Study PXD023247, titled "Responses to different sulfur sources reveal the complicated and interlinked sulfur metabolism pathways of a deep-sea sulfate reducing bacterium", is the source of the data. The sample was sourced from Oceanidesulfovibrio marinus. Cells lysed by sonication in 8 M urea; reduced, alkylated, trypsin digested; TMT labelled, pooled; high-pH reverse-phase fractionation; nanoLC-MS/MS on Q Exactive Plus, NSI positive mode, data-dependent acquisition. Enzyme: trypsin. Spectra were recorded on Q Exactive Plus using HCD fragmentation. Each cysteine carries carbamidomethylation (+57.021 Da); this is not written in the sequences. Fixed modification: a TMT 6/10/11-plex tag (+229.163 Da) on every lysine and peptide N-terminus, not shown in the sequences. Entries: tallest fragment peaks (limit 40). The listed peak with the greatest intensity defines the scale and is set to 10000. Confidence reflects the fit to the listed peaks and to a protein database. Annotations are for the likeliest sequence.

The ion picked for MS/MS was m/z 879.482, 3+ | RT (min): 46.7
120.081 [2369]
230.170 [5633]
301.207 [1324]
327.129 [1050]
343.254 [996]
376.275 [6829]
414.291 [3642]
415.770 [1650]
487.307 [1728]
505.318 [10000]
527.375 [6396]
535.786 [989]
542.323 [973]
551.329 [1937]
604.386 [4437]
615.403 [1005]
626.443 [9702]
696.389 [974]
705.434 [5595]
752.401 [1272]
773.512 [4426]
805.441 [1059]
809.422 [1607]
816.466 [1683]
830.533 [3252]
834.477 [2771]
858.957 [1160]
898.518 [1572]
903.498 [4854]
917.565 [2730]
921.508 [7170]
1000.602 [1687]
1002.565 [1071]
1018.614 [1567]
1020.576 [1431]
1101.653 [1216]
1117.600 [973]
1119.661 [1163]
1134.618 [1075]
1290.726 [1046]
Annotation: no ion series assigned
Hits: unidentified